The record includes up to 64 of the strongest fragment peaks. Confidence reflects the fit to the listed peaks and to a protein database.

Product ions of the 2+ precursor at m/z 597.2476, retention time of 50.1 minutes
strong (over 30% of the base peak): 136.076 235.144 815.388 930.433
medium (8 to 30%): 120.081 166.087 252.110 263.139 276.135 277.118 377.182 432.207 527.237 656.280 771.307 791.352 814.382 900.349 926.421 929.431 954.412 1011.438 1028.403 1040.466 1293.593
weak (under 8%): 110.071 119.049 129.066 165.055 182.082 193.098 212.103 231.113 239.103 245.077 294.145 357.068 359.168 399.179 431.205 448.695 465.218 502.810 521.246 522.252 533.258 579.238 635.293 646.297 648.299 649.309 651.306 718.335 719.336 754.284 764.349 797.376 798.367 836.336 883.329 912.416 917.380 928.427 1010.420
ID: NHFQEDEQF
Estimated confidence: 0.99
Alternative assignments: none
Elemental formula: C52H68N14O19 | Error: +1.8 ppm | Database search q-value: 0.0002 | Protein match: Selenide, water dikinase 1 (SEPHS1, P49903) | Position in protein: 48-56 | Neutral mass: 1192.481 Da | Order not shown by the fragments: N1-H2
Interpreted peaks: 110.07 is immonium H, 120.08 is immonium F, 166.09 is y(1), 252.11 is b(2), 276.14 is y(2)-H2O, 277.12 is y(2)-NH3, 294.15 is y(2), 399.18 is b(3), 527.24 is b(4), 656.28 is b(5), 754.28 is b(6)-NH3, 771.31 is b(6), 883.33 is b(7)-NH3, 900.35 is b(7), 1028.40 is b(8)
Likely co-fragmented peptide: YVNPANTHQF (2+), giving 263.14 is b(2), 377.18 is b(3), 431.21 is y(3), 646.30 is y(5), 814.38 is y(7), 928.43 is y(8)

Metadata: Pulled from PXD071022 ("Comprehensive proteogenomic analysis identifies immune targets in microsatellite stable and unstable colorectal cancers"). organism=Homo sapiens. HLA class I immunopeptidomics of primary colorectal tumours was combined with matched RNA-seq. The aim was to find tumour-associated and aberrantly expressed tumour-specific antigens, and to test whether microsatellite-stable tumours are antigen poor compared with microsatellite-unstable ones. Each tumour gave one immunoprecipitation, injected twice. Prep note: protease digestion skipped. MS used: Orbitrap Ascend.